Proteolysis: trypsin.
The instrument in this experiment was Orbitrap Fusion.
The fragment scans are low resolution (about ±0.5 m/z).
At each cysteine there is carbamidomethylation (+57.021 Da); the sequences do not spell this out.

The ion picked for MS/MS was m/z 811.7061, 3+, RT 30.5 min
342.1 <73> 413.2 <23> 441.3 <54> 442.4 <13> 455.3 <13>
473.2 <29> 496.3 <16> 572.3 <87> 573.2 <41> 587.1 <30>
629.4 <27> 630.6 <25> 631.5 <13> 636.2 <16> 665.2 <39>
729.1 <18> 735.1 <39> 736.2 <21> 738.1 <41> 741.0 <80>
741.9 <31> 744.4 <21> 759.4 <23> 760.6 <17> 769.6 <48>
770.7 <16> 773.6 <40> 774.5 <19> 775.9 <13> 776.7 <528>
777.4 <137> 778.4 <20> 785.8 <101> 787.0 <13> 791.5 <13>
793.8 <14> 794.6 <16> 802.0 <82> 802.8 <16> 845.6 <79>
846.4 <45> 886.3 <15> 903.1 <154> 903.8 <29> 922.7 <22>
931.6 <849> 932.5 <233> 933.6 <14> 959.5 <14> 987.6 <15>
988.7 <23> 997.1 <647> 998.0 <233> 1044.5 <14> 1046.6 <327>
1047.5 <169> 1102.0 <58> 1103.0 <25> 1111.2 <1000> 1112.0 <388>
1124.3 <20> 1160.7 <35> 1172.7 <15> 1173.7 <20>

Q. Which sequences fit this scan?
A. IVEVMGDSGAGFIGNYSHCTYR
Certainty: 99%

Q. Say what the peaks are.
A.
1111.2,y20++
931.6,y17++
997.1,y18++
1046.6,y19++
903.1,y16++
572.3,b5+
802.0,y14++
845.6,y15++
342.1,b3+
441.3,b4+
738.1,y12++
773.6,y13++
1160.7,y21++
629.4,b6+
744.4,b7+
442.4,b4+ M+1